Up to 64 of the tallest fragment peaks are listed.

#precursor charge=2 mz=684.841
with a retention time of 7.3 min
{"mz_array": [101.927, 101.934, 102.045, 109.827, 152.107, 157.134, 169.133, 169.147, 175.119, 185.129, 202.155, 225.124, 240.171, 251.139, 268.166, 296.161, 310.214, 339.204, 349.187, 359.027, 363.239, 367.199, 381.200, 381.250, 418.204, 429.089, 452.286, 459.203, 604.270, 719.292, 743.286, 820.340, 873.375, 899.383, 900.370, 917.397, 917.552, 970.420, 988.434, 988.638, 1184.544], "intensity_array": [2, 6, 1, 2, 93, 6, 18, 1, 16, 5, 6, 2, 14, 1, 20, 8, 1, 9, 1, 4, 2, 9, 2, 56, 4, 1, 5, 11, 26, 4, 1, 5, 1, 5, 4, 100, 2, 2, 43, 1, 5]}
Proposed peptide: LAK[+68.0262]APTDGEQDR, probability 0.99
Share of listed intensity explained: 68%; Bonds covered: 8 of 11; Protein match: Leucine--tRNA ligase (leuS, Q8XBN8); Protein positions: 736-747; Protein's organism: Escherichia coli; Precursor neutral mass: 1367.667 Da; Stretches of unproven order: L1-A2, G8-E9, Q10-D11
Peaks accounted for:
  175.119 y1
  418.204 y3
  604.270 y5
  719.292 y6
  820.340 y7
  917.397 y8
  459.203 y8++
  988.434 y9
  1184.544 y10
  185.129 b2
  381.250 b3
  452.286 b4
  899.383 y8-H2O
  900.370 y8-NH3
  970.420 y9-H2O
  363.239 b3-H2O
  157.134 a2
  240.171 int. AK[+68.0262]-CO
  268.166 int. AK[+68.0262]
  339.204 int. AK[+68.0262]A

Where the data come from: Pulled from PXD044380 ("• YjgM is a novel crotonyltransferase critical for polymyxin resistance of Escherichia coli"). Organism(s): Escherichia coli. The study asks whether lysine crotonylation occurs in Escherichia coli and how the crotonyltransferase YjgM affects polymyxin resistance through crotonylation of PmrA. Crotonylated peptides were enriched from whole-cell protein digests and analysed by LC-MS/MS. Only one wild-type run is deposited here. Conditions of this sample: material: whole-cell protein; genotype: wild type; extract: crotonyl-lysine peptide enrichment. The proteins were cleaved with trypsin. The instrument was Q Exactive, and the fragmentation method was HCD.